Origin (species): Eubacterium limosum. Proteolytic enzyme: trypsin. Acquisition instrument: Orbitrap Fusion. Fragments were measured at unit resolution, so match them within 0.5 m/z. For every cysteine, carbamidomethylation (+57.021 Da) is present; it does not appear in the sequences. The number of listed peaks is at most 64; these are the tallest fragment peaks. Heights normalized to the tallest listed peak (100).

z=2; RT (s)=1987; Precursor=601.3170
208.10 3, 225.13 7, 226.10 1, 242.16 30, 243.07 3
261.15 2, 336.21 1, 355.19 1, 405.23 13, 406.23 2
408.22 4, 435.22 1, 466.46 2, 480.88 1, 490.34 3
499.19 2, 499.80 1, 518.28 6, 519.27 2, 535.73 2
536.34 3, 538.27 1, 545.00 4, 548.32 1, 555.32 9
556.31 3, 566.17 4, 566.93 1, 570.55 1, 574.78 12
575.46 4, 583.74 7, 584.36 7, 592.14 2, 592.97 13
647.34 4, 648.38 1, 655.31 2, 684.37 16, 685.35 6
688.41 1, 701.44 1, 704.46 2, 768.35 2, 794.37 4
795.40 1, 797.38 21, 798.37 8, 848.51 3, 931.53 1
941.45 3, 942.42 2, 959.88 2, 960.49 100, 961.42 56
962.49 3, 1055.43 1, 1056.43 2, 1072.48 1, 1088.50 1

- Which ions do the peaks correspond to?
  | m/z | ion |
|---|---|
| 261.15 | y2 |
| 408.22 | y3 |
| 555.32 | y4 |
| 684.37 | y5 |
| 797.38 | y6 |
| 960.49 | y7 |
| 545.00 | y8++ |
| 242.16 | b2 |
| 405.23 | b3 |
| 518.28 | b4 |
| 647.34 | b5 |
| 794.37 | b6 |
| 941.45 | b7 |
| 225.13 | b2-NH3 |
| 490.34 | a4 |
| 406.23 | b3 isotope |
| 519.27 | b4 isotope |
| 556.31 | y4 isotope |
| 648.38 | b5 isotope |
| 685.35 | y5 isotope |
| 795.40 | b6 isotope |
| 798.37 | y6 isotope |
| 961.42 | y7 isotope |

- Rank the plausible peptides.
  LQYIEFFNK (prob. 99%)

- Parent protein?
  V-type ATP synthase subunit I (PTZ04_08250, A0ABT5UMZ5), residues 588 to 596 (not unique: other genes encoding it, 2).

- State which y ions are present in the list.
  y2, y3, y4, y5, y6, y7 and y8.